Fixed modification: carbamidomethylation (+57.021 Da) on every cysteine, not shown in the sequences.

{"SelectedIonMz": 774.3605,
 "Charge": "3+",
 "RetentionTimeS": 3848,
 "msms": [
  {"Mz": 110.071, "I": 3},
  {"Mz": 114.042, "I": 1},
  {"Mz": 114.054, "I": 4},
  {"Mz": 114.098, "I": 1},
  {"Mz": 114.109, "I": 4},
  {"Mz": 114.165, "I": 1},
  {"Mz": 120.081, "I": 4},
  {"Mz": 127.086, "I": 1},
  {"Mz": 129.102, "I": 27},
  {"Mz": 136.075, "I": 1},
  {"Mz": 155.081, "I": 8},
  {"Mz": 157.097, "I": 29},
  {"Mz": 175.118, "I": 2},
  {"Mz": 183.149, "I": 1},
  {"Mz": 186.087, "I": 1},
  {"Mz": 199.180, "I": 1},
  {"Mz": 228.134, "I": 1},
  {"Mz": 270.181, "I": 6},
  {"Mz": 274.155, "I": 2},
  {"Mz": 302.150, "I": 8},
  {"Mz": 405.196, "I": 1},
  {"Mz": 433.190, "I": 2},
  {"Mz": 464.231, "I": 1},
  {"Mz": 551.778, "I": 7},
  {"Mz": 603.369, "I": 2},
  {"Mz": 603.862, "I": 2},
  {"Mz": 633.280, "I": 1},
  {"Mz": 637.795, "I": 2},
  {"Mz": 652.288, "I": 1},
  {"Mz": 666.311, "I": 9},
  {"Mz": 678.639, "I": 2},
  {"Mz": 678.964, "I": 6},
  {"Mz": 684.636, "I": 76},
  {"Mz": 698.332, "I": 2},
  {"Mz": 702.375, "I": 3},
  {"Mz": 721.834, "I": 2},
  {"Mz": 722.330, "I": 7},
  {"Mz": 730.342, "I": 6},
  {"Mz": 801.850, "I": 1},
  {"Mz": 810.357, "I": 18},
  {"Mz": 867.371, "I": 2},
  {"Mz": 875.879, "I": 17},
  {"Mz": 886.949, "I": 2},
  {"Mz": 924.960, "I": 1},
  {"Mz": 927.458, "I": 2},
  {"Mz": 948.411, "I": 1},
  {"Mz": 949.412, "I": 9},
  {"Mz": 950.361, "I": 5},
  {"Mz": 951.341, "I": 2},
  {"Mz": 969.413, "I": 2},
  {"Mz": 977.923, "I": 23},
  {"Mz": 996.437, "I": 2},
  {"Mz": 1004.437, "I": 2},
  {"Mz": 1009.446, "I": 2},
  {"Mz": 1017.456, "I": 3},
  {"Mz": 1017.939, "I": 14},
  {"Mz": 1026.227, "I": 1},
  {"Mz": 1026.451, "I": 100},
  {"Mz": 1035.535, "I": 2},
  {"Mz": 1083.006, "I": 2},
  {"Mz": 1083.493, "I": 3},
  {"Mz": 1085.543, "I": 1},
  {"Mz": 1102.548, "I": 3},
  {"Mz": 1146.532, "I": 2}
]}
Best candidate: (carb)-IIPGFMCQGGDFTRHNGTGGR [0.85]
Modified residues: carbamylation on the N-terminus
Molecular formula: C97H149N33O30S2
Error: +0.3 ppm
Share of listed intensity explained: 84%
Cleavages seen: 11 of 20
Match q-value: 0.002
Protein: Peptidyl-prolyl cis-trans isomerase A (Ppia, P17742)
Protein positions: 56-76
Observed mass: 2320.060 Da
Order taken from the database: G9-D11, F12-R14, H15-G20
Fragment ions:
- y1 +R, 175.118
- y7, 698.332
- y10 +FTR, 1102.548
- y10(2+), 551.778
- y13(2+) +GGD, 666.311
- y14(2+) +Q, 730.342
- y15(2+) +C, 810.357
- y16(2+) +M, 875.879
- y17(2+) +F, 949.412
- y18(2+) +G, 977.923
- y18(3+), 652.288
- y19(2+) +P, 1026.451
- y19(3+), 684.636
- y20(3+) +I, 722.330
- b1 +(carb)-I, 157.097
- b2 +I, 270.181
- y14-17(2+), 721.834
- y15-17(2+), 801.850
- y16-17(2+), 867.371
- y18-17(2+), 969.413
- y19-17(2+), 1017.939
- a1, 129.102
- int PG-28, 127.086
- int PG, 155.081
- int QG, 186.087
- int PGF, 302.150
- int PGFM, 433.190
- imm(H), 110.071
- imm(F), 120.081

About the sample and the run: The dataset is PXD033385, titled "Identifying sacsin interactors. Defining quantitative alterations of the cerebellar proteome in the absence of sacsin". The study's record names Homo sapiens and Mus musculus. Experimental condition: strain: C57BL/6; material: cerebellum; genotype: wild type; extract: whole tissue lysate (8 M urea); method: Orbitrap Exploris 480. Enzyme used for proteolysis: trypsin. Ions fragmented via HCD.